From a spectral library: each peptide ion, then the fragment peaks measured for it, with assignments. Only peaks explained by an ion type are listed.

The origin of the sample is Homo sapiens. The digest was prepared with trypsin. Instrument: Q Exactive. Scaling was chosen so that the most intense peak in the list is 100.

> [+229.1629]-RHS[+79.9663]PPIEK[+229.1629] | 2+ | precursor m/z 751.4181
110.071 / 30 imm H
112.086 / 6 imm R-NH3
230.170 / 100 intact tag
376.275 / 41 y1
386.271 / 33 b1
437.240 / 4 internal-PPIE
495.335 / 8 a2
505.317 / 21 y2
506.303 / 4 b2-NH3
523.329 / 4 b2
592.351 / 84 b3-H3PO4
618.402 / 5 y3
702.428 / 38 precursor-H3PO4++
715.452 / 32 y4
812.505 / 67 y5
881.528 / 5 y6-H3PO4
899.542 / 6 b6-H3PO4
1018.590 / 10 y7-H3PO4
1028.580 / 6 b7-H3PO4
Confidence: confident, 99%

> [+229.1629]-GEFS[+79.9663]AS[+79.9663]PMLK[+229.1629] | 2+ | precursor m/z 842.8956
120.081 / 7 imm F
230.170 / 100 intact tag
259.196 / 4 a1
287.192 / 8 b1
376.275 / 47 y1
388.238 / 21 a2
416.234 / 33 b2
489.359 / 18 y2
535.308 / 12 a3
563.301 / 13 b3
632.322 / 20 b4-H3PO4
703.361 / 11 b5-H3PO4
717.451 / 38 y4
786.474 / 8 y5-H3PO4
857.515 / 8 y6-H3PO4
Confidence: confident, 99%

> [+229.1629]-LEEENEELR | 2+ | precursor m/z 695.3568
112.087 / 9 imm R-NH3
158.092 / 30 y1-NH3
175.119 / 80 y1
215.139 / 6 internal-EL-CO
226.081 / 10 internal-EN-H2O
230.170 / 100 intact tag
231.097 / 4 internal-EE-CO
241.081 / 13 internal-EE-H2O
243.134 / 5 internal-EL
244.092 / 13 internal-EN
259.092 / 14 internal-EE
271.176 / 15 y2-NH3
288.202 / 60 y2
315.259 / 23 a1
343.254 / 26 b1
355.124 / 9 internal-EEN-H2O
372.176 / 4 internal-EEL
373.135 / 10 internal-EEN
417.244 / 17 y3
444.302 / 11 a2
472.296 / 30 b2
502.179 / 5 internal-EEEN
573.343 / 9 a3
601.338 / 33 b3
643.303 / 9 y5-NH3
660.330 / 20 y5
702.386 / 13 a4
730.381 / 31 b4
789.370 / 13 y6
816.426 / 10 a5
844.423 / 35 b5
918.415 / 14 y7
945.469 / 22 a6
973.464 / 26 b6
1047.457 / 16 y8
1074.509 / 8 a7
1102.506 / 22 b7
Confidence: confident, 99%

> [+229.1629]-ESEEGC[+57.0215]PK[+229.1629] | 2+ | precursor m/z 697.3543
133.043 / 3 imm C(cam)
230.170 / 100 intact tag
331.217 / 26 a1
359.212 / 35 b1
376.275 / 15 y1
418.250 / 4 a2
446.244 / 12 b2
473.328 / 51 y2
547.293 / 10 a3
575.287 / 16 b3
633.359 / 4 y3
676.336 / 7 a4
690.380 / 8 y4
704.331 / 12 b4
761.348 / 9 b5
819.423 / 4 y5
893.385 / 21 a6
894.388 / 21 a6 isotope
921.378 / 10 b6
Confidence: confident, 99%